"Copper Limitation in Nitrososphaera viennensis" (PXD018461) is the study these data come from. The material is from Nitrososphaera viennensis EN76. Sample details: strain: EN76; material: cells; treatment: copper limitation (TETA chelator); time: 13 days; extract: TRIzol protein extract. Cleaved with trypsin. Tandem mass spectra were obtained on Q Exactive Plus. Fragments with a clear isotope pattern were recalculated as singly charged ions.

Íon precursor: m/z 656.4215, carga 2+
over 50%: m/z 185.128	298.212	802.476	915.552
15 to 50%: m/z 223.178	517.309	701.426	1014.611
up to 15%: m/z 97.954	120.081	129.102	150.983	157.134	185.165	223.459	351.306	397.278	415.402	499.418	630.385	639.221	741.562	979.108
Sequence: ALLVLTALAITGR (99%)
Modifications: none
Theoretical neutral mass: 1310.8286 Da
Precursor error: -0.1 ppm
Explained intensity: 80%
Backbone bonds with an ion: 7 of 12
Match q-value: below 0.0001
Observed mass: 1310.828 Da
Residues the ladder does not order: A1-L2, A9-R13
Fragment assignments:
- 298.212: b3+
- 802.476: y8+
- 915.552: y9+
- 185.128: b2+
- 517.309: y5+
- 1014.611: y10+
- 701.426: y7+
- 157.134: a2+
- 630.385: y6+
- 397.278: b4+